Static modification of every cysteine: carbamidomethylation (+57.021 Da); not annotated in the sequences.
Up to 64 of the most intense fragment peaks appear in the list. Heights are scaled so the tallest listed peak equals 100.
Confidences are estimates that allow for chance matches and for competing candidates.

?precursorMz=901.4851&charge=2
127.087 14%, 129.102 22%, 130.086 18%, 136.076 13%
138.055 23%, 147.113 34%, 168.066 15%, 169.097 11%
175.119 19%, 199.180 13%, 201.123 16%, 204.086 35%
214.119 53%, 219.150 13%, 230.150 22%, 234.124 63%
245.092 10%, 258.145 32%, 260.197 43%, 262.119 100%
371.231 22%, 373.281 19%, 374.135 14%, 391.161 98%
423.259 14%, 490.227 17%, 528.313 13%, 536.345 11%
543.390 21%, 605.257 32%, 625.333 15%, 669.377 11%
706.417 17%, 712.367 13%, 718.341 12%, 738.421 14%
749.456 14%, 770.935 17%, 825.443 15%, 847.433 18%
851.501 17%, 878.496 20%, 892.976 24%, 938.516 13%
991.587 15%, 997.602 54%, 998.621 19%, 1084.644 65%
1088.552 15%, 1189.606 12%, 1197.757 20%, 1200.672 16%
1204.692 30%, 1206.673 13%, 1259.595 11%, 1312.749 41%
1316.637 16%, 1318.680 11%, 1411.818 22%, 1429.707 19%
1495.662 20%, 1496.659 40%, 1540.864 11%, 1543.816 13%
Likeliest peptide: NFEVDISPNKDGILLK (prob. 99%)
Mods: none; Theoretical neutral mass: 1800.9622 Da; Cleavages seen: 10 of 15; Protein: peptidylprolyl isomerase (PSYICH_LOCUS13431, A0A9P0D420); Location: 145-160; Residues whose order the peaks leave open: N1-F2, P8-D11, G12-I13
Ions assigned:
| m/z | ion |
|---|---|
| 129.102 | y1-H2O |
| 130.086 | y1-NH3 |
| 147.113 | y1 |
| 201.123 | internal IS |
| 234.124 | a2 |
| 245.092 | b2-NH3 |
| 260.197 | y2 |
| 262.119 | b2 |
| 373.281 | y3 |
| 374.135 | b3-NH3 |
| 391.161 | b3 |
| 490.227 | b4 |
| 543.390 | y5 |
| 605.257 | b5 |
| 625.333 | internal PNKDGI |
| 706.417 | y13^2 |
| 718.341 | b6 |
| 770.935 | y14^2 |
| 892.976 | p-NH3^2 |
| 997.602 | y9 |
| 1084.644 | y10 |
| 1259.595 | b11 |
| 1312.749 | y12 |
| 1411.818 | y13 |
| 1429.707 | b13 |
| 1540.864 | y14 |

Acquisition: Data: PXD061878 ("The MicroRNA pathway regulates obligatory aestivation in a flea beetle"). The sample was sourced from Psylliodes chrysocephalus. Experimental condition: material: whole body, adult females (pool of 4). Digestion enzyme: trypsin. Data were collected with HCD fragmentation on Q Exactive.